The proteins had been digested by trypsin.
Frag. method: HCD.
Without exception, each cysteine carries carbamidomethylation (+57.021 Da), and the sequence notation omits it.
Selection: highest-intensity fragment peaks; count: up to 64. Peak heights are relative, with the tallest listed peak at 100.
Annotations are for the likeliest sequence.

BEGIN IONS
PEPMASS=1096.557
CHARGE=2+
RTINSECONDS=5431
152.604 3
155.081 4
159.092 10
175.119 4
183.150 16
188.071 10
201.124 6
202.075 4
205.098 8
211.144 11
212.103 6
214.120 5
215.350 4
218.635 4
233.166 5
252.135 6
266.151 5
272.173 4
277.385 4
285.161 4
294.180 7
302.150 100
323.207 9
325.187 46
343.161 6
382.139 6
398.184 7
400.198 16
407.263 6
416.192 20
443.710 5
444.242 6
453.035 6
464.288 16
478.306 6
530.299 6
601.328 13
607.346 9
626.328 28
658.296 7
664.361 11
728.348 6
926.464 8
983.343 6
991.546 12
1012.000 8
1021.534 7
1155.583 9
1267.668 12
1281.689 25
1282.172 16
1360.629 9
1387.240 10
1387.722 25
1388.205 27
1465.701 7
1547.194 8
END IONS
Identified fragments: 205.10 (y1), 302.15 (y2), 416.19 (y3), 626.33 (y5), 155.08 (b2), 252.14 (b3), 464.29 (b5), 664.36 (b7), 926.46 (b9), 1267.67 (b12), 398.18 (y3-H2O), 1021.53 (b10-H2O), 294.18 (int(PPV)), 325.19 (int(PIN)), 343.16 (int(DIN)), 407.26 (int(PPVL)), 478.31 (int(PPVLA)), 607.35 (int(PPVLAE)), 159.09 (imm. W)
Top candidate: GPPVLAEDFLDINGQPINPW (near certain)
Modified residues: none
Calculated mass: 2191.0950 Da
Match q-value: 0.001
Neutral mass: 2191.099 Da
Specificity: one end was not made by the enzyme
Order taken from the database: G1-P2, V4-L5, A6-E7, D8-F9, L10-I12, N13-Q15, P16-I17